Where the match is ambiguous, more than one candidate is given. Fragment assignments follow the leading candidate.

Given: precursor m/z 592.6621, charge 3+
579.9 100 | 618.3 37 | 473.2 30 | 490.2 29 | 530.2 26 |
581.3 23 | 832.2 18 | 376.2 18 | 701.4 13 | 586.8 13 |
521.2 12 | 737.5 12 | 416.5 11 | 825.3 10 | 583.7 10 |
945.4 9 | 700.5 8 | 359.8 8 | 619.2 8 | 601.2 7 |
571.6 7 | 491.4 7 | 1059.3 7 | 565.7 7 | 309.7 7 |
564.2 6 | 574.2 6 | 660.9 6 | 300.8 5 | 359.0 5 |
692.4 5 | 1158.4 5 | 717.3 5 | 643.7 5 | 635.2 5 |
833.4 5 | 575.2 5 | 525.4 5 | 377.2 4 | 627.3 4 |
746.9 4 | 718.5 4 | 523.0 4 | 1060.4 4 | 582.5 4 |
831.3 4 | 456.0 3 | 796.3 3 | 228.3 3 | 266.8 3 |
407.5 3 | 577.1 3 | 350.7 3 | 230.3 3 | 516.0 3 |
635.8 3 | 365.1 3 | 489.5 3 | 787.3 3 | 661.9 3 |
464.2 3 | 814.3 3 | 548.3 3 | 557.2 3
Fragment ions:
ion	m/z
y1	376.2
y2	490.2
y3	618.3
y4	717.3
b5	832.2
b6	945.4
b7	1059.3
b7^2	530.2
b8	1158.4
b8^2	579.9
y3-17	601.2
b7-18^2	521.2
y5^2 or b5^2	416.5
precursor-18^3	586.8
y1 13C	377.2
y2 13C	491.4
y3 13C	619.2
b5 13C	833.4
b7 13C	1060.4
ID: (+229.16)-VDEQMLNVQNK(+229.16), probability 99%
Modified residues: a TMT 6/10/11-plex tag on the N-terminus and a TMT 6/10/11-plex tag on K11
Chemical formula: C70[13C]8H132N18[15N]2O24S
Calculated monoisotopic mass: 1774.9653 Da
Precursor mass error: -0.5 ppm
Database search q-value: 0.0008
Termini: one end was not made by the enzyme
Residues the ladder does not order: V1-M5

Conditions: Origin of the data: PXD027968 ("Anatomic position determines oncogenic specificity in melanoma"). Sampled organism(s): Homo sapiens. The study asks why CRKL amplification drives acral melanoma and identifies CRKL interaction partners by immunoprecipitation mass spectrometry. A melanoma cell line overexpressing V5-tagged CRKL was compared with one overexpressing untagged CRKL, with anti-V5 pull-downs in replicates combined into one TMT11-plex set. Recorded for this sample: strain: WM3918; material: melanoma cells; genotype: CRKL overexpression; extract: anti-V5 immunoprecipitation; multiplexed groups: V5-tagged CRKL bait (6 replicates) and untagged CRKL control (5 replicates). Digest: trypsin. MS instrument: Orbitrap Fusion Lumos | fragmentation: CID. Fragments were measured at unit resolution, so match them within 0.5 m/z.